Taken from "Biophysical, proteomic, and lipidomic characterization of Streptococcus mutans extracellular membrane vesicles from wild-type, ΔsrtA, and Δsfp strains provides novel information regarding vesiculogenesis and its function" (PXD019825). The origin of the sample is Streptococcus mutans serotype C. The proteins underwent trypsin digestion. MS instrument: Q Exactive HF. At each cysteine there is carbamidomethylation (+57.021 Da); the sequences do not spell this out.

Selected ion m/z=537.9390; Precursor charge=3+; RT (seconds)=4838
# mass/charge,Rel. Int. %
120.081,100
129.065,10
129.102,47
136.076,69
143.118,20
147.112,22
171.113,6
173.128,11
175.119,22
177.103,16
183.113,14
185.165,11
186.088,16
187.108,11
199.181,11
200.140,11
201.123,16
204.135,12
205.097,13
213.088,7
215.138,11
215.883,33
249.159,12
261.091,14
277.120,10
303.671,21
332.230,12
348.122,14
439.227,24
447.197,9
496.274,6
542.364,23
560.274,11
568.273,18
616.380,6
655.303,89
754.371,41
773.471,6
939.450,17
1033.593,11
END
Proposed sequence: VSMEILGQVSETYR
Confidence: almost certain, 99%
Modifications: none
Precursor error: -1.4 ppm
Residues the ladder does not order: V1-S2, M3-I5, G7-Q8, T12-Y13
Assignments: y1 = 175.12; y3 = 439.23; y4 = 568.27; y5 = 655.30; y6 = 754.37; y8 = 939.45; b2 = 187.11; b5 = 560.27; int(SME) = 348.12; immonium Y = 136.08